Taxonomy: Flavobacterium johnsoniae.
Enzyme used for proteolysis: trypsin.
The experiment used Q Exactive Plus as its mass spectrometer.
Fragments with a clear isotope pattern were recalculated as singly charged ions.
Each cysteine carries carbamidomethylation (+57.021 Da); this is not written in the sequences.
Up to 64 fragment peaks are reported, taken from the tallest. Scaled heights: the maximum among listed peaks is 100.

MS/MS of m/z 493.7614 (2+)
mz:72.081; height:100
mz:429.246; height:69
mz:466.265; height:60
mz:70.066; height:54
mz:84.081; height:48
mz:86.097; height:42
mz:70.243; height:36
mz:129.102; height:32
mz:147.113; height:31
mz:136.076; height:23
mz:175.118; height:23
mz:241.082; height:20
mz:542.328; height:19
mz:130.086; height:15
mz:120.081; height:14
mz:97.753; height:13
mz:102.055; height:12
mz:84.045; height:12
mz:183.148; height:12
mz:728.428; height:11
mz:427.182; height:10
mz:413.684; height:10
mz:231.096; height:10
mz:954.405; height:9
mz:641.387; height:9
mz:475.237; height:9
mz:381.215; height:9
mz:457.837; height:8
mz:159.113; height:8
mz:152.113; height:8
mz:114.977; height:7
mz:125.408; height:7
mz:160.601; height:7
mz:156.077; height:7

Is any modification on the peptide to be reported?
No modification to report.

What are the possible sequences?
EESVLPGQK (99%)

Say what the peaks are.
70.066 [imm. P], 72.081 [imm. V], 84.045 [imm. E-H2O], 84.081 [imm. K-NH3], 86.097 [imm. L/I], 102.055 [a1], 129.102 [y1-H2O], 130.086 [y1-NH3], 147.113 [y1], 231.096 [a2], 241.082 [b2-H2O], 427.182 [b4-H2O], 429.246 [y4], 542.328 [y5], 728.428 [y7]

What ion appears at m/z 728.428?
For m/z 728.428, the assignment is y7: the last 7 residues (SVLPGQK), charge 1+.